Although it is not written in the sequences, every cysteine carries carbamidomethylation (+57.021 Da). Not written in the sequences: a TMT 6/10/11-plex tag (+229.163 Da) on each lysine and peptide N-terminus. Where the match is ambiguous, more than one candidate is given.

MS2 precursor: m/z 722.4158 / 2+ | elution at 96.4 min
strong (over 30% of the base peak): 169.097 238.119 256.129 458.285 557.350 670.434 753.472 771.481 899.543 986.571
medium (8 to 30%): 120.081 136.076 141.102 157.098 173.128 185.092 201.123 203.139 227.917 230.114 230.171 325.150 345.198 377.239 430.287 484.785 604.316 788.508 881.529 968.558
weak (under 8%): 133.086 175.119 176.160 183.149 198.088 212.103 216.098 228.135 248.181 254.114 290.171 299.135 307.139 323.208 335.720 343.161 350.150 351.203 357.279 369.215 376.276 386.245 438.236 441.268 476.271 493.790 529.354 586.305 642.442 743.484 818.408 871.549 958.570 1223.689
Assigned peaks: 203.139 (y2+); 290.171 (y3+); 345.198 (b1+); 458.285 (b2+); 557.350 (b3+); 670.434 (b4+); 771.481 (b5+); 899.543 (b6+); 986.571 (b7+); 753.472 (b5-H2O+); 881.529 (b6-H2O+); 968.558 (b7-H2O+); 1223.689 (b10-H2O+); 430.287 (a2+); 529.354 (a3+); 642.442 (a4+); 743.484 (a5+); 871.549 (a6+); 141.102 (internal-PA-CO); 157.098 (internal-SP-CO); 169.097 (internal-PA); 173.128 (internal-SL-CO); 185.092 (internal-SP); 198.088 (internal-QS-H2O); 201.123 (internal-SL); 212.103 (internal-TQ-H2O); 216.098 (internal-QS); 230.114 (internal-TQ); 238.119 (internal-SPA-H2O); 256.129 (internal-SPA); 343.161 (internal-SPAS); 369.215 (internal-PASL); 230.171 (intact tag)
Likeliest peptide: DIVLTQSPASLA
Est. probability: 99%
Modifications: only the fixed ones; Molecular formula: C61[13C]4H111N14[15N]O21; Calculated monoisotopic mass: 1442.8183 Da; Mass error: -0.9 ppm; Backbone bonds with an ion: 9 of 11; Precursor neutral mass: 1442.817 Da; Specificity: one end was not made by the enzyme

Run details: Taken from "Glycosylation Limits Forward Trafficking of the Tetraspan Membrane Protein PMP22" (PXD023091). The sample analysed here came from Homo sapiens. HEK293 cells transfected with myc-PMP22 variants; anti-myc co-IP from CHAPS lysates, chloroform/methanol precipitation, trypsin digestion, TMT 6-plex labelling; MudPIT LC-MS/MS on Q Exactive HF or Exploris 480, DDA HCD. Conditions of this sample: strain: HEK293; material: cell lysate; treatment: anti-myc co-immunoprecipitation (PMP22 bait); extract: anti-myc immunoprecipitate; method: TMT 6-plex, MudPIT LC-MS/MS. Proteolysis was carried out with trypsin. Fragmented by HCD.